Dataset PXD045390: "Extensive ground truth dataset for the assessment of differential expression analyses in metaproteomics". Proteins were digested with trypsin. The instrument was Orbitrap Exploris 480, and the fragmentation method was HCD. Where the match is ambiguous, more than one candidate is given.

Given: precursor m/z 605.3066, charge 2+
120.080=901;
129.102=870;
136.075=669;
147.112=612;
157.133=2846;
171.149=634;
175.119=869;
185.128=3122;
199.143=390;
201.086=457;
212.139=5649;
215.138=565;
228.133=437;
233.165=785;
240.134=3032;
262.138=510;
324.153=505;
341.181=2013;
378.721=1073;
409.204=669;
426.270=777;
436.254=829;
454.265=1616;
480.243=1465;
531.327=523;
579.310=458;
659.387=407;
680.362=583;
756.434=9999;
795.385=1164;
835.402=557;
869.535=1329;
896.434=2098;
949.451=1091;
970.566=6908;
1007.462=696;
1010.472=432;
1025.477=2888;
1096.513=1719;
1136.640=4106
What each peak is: imm(F) 120.080 | y1-H2O 129.102 | y1 147.112 | a2 157.133 | b2 185.128 | y2 262.138 | y3 409.204 | y4 480.243 | y5 579.310 | y6 680.362 | y7 795.385 | y8 896.434 | y9-H2O 1007.462 | y9 1025.477 | y10 1096.513
Best candidate: LAETDTVAFDK, probability 99%
Modifications: none
Formula: C53H84N12O20
Backbone bonds with an ion: 10 of 10
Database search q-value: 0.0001
Order not shown by the fragments: none